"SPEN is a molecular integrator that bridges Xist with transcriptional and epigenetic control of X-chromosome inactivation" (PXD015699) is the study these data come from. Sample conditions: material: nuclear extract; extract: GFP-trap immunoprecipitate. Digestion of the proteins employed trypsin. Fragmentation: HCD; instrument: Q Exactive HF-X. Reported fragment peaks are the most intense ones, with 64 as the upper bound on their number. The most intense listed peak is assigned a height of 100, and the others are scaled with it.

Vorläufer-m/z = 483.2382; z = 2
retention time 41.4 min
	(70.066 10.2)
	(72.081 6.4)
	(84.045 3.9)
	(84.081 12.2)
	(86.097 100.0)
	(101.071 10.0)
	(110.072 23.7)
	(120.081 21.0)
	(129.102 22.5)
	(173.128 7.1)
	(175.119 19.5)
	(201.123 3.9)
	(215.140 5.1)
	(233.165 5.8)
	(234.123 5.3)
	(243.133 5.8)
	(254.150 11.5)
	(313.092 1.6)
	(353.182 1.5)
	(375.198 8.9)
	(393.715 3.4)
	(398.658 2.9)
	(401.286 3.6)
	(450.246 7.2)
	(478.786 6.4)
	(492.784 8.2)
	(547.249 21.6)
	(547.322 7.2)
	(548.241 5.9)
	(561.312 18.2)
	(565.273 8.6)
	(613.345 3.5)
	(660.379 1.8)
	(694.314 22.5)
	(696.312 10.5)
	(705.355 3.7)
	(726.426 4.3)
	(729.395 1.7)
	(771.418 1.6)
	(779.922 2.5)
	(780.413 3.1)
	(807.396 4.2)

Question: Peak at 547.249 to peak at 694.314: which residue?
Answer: Peak-to-peak difference 147.065; matches phenylalanine (F), residue mass 147.068.

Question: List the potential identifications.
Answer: ASLFGDAER (almost certain)

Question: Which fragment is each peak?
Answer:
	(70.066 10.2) none
	(72.081 6.4) none
	(84.045 3.9) Imm-E-H2O
	(84.081 12.2) none
	(86.097 100.0) Imm-L/I
	(101.071 10.0) none
	(110.072 23.7) none
	(120.081 21.0) Imm-F
	(129.102 22.5) none
	(173.128 7.1) int SL-CO
	(175.119 19.5) y1+
	(201.123 3.9) int SL
	(215.140 5.1) none
	(233.165 5.8) none
	(234.123 5.3) none
	(243.133 5.8) none
	(254.150 11.5) b3-H2O+
	(313.092 1.6) none
	(353.182 1.5) none
	(375.198 8.9) y3+
	(393.715 3.4) none
	(398.658 2.9) none
	(401.286 3.6) none
	(450.246 7.2) none
	(478.786 6.4) none
	(492.784 8.2) none
	(547.249 21.6) y5+
	(547.322 7.2) none
	(548.241 5.9) none
	(561.312 18.2) none
	(565.273 8.6) none
	(613.345 3.5) none
	(660.379 1.8) none
	(694.314 22.5) y6+
	(696.312 10.5) none
	(705.355 3.7) none
	(726.426 4.3) none
	(729.395 1.7) none
	(771.418 1.6) none
	(779.922 2.5) none
	(780.413 3.1) none
	(807.396 4.2) y7+

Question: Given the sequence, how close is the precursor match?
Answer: The expected m/z is 483.2380, making the error +0.5 ppm.

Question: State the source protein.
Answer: BRCA1-associated RING domain protein 1 (Bard1, O70445), residues 122 to 130.